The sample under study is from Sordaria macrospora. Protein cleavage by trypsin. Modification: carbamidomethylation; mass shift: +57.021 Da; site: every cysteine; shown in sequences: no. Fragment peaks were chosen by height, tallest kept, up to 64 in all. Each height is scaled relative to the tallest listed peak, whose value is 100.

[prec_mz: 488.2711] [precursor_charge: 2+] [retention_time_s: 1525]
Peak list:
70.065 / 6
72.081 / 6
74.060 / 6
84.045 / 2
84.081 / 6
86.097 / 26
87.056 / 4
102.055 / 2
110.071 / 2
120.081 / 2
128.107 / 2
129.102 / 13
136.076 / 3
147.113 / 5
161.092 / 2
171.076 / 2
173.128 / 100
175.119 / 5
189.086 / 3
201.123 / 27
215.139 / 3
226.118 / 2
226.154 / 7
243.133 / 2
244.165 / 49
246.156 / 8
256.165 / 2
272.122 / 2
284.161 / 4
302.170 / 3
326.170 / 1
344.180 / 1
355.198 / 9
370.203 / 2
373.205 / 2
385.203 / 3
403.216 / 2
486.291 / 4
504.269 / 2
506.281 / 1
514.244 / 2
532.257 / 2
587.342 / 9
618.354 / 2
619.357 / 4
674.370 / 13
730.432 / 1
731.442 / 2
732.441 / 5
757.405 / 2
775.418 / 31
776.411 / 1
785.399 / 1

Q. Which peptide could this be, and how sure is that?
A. SLTSTLEPK
Confidence in the match: 99%

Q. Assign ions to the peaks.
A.
70.065	P immonium
74.060	T immonium
84.045	E-H2O immonium
84.081	K-NH3 immonium
86.097	L/I immonium
102.055	E immonium
129.102	y1-H2O
147.113	y1
161.092	int TS-CO
171.076	int TS-H2O
173.128	a2
189.086	int TS
201.123	b2
215.139	int LT
226.154	y2-H2O
243.133	int LE
244.165	y2
284.161	b3-H2O
302.170	b3
326.170	int TLE-H2O
344.180	int TLE
355.198	y3-H2O
373.205	y3
403.216	int LTST
486.291	y4
587.342	y5
674.370	y6
757.405	y7-H2O
775.418	y7

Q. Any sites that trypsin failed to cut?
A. No missed cleavages.